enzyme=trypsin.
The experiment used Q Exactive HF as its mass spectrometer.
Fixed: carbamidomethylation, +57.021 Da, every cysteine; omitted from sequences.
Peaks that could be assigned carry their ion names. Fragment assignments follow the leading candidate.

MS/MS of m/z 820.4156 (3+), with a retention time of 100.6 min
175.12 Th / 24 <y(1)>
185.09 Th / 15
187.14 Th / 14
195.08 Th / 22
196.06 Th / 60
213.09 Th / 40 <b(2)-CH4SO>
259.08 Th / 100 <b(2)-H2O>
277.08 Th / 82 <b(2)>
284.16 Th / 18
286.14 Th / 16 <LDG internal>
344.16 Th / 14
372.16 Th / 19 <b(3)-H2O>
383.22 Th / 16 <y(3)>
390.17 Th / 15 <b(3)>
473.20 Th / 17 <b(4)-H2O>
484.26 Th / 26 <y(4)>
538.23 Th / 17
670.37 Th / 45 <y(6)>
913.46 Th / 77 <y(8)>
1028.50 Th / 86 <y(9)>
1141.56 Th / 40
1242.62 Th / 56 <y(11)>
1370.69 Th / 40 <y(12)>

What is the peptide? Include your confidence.
EM[Oxidation]ITTVLDGLQTIDGWSVTHAR (99%)

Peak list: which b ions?
b2 and b3.

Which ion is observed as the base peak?
Peak at m/z 259.08, assigned b(2)-H2O: the first 2 residues (EM), charge 1+ after loss of water.